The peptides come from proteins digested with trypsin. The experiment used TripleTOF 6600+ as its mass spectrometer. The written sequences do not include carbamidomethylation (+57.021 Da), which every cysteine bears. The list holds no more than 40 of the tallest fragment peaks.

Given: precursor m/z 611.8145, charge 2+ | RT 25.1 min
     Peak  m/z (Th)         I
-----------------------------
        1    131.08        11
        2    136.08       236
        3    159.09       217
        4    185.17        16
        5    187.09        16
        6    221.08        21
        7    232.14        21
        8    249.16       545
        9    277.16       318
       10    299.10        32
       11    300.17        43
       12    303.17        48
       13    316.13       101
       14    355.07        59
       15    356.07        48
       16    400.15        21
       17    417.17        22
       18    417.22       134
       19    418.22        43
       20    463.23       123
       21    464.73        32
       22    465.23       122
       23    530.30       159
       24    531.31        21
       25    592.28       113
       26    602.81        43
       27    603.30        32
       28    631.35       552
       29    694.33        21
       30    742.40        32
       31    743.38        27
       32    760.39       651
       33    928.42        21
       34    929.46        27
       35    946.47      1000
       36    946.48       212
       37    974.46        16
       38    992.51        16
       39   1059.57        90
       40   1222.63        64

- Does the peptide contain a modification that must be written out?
  Negative.

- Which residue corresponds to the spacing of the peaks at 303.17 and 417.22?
  Observed difference: 114.05. Matching residue: asparagine (N). Residue mass: 114.04.

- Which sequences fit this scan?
  YLWETLNAGR [high, 99%]

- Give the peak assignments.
  y2: 232.14
y3: 303.17
y4: 417.22
y5: 530.30
y6: 631.35
y7: 760.39
y8: 946.47
y9: 1059.57
b2: 277.16
b3: 463.23
b4: 592.28
y7-NH3: 743.38
y8-H2O²⁺: 464.73
y8-NH3²⁺: 465.23
b8-NH3: 974.46
a2: 249.16
precursor-H2O²⁺: 602.81
precursor-NH3²⁺: 603.30
precursor: 1222.63
internal LW: 300.17
internal WE: 316.13
immonium Y: 136.08
immonium W: 159.09

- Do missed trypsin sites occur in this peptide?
  Zero missed sites.

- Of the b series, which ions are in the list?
  b2, b3 and b4.

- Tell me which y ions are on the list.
  y2, y3, y4, y5, y6, y7, y8 and y9.